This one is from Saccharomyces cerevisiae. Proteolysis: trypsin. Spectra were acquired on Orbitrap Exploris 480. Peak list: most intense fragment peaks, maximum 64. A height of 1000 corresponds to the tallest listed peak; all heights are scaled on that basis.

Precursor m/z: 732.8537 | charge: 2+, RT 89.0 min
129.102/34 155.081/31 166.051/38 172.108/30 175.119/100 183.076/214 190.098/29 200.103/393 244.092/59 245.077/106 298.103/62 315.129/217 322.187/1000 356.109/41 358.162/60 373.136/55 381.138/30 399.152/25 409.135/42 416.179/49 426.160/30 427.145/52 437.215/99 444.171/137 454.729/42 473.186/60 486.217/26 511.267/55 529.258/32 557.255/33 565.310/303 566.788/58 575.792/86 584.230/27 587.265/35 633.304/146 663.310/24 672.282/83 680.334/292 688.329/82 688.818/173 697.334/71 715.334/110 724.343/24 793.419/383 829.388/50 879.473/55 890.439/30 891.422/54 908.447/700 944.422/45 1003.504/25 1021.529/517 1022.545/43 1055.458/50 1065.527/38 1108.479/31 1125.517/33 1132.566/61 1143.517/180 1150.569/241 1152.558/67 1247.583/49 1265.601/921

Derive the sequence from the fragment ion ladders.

At charge 2+, a precursor m/z of 732.8537 gives a neutral mass of 1463.693 Da.

We read the y series from the C-terminus, starting from water plus a proton (19.018):
y1 175.119: +156.101 = R
y2 322.187: +147.068 = F
y3 437.215: +115.028 = D
y4 565.310: +128.095 = K
y5 680.334: +115.024 = D
y6 793.419: +113.085 = L/I
y7 908.447: +115.028 = D
y8 1021.529: +113.082 = L/I
y9 1150.569: +129.040 = E
y10 1265.601: +115.032 = D
Last y -> MH+ (whole peptide): 199.10 = a gap that fits A + Q (order open)

Series: b; read from: N-terminus; start: a proton (1.007):
b2 200.103: +199.096 = a gap that fits A + Q (order open)
b3 315.129: +115.026 = D
b4 444.171: +129.042 = E
b5 557.255: +113.084 = L/I
b6 672.282: +115.027 = D
b? 1143.517: +471.235 = a stretch that the mass alone does not identify
From the last b ion to the whole peptide (MH+ - H2O): 303.17 = a gap that fits F + R (order open)

That gives [199.096]DELDLDKDFR; these steps do not settle the rest. L is written for L/I.

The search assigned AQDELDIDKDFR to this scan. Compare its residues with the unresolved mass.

AQ weighs 199.096, for the gap of 199.096.
The whole peptide comes to 1463.689 Da, against 1463.693 measured.

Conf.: secure, 99%
Fragment matches: y_1 175.119, y_2 322.187, y_3 437.215, y_4 565.310, y_5 680.334, y_6 793.419, y_7 908.447, y_7 2+ 454.729, y_8 1021.529, y_8 2+ 511.267, y_9 1150.569, y_9 2+ 575.792, y_10 1265.601, y_10 2+ 633.304, y_11 2+ 697.334, b_2 200.103, b_3 315.129, b_4 444.171, b_5 557.255, b_6 672.282, b_10 1143.517, y_5-NH3 663.310, y_7-H2O 890.439, y_7-NH3 891.422, y_9-H2O 1132.566, y_9-H2O 2+ 566.788, y_10-H2O 1247.583, y_11-H2O 2+ 688.329, y_11-NH3 2+ 688.818, b_2-NH3 183.076, b_3-NH3 298.103, b_4-H2O 426.160, b_4-NH3 427.145, b_10-H2O 1125.517, a_2 172.108, a_4 416.179, a_5 529.258, prec-NH3 2+ 724.343, int(QD) 244.092, int(DE) 245.077, int(DEL) 358.162, int(QDE) 373.136, int(DELD) 473.186, int(QDEL) 486.217
Probable co-eluting peptide: VDVSGEFTTNQLR, charge 2, m/z 733.37; its peaks: b_6 587.265, y_7 879.473, y_9 1065.527, y_10 1152.558